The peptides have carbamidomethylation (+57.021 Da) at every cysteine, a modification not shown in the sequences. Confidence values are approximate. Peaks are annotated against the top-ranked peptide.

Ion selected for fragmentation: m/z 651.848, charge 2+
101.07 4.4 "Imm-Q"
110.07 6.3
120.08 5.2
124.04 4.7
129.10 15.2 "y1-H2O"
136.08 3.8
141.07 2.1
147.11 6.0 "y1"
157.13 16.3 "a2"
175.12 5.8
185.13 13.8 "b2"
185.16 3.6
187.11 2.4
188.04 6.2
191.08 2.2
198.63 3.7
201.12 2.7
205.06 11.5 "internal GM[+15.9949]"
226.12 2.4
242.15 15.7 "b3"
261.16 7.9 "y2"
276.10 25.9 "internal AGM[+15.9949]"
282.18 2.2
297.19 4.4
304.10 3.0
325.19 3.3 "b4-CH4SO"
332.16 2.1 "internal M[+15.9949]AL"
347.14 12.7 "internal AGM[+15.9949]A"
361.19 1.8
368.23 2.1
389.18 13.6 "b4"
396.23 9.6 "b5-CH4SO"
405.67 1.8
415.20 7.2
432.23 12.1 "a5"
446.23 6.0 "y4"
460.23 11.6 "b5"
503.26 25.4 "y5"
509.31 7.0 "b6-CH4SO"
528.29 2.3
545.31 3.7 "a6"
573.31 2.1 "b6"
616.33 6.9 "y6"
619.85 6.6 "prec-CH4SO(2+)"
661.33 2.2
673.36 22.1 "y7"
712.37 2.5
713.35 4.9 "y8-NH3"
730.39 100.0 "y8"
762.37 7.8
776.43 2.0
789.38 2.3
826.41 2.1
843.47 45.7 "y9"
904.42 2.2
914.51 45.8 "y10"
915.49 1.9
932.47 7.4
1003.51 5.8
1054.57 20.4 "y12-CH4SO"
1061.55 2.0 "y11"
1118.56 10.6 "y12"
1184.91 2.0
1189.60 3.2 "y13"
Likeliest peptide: LAGM[+15.9949]ALGGLGGQNK
Confidence: 99%
Also possible: none close
PTMs: oxidation on M4 | Formula: C54H95N17O18S | Monoisotopic mass: 1301.6762 Da | Share of listed intensity explained: 81% | Bond coverage: 12 of 13 | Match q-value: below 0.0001 | Species: Sordaria macrospora | Neutral mass: 1301.681 Da | Order not fixed by the main ion series: G11-Q12
Another precursor seems to contribute: ISVAGITSENVGR, charge 2, m/z 651.85; its peaks: y1 175.12, b2 201.12, y6 661.33, y7 762.37, y9 932.47, y10 1003.51

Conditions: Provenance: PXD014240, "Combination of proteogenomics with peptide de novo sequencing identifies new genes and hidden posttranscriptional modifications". The specimen is from Sordaria macrospora. The protein sample was treated with trypsin for digestion.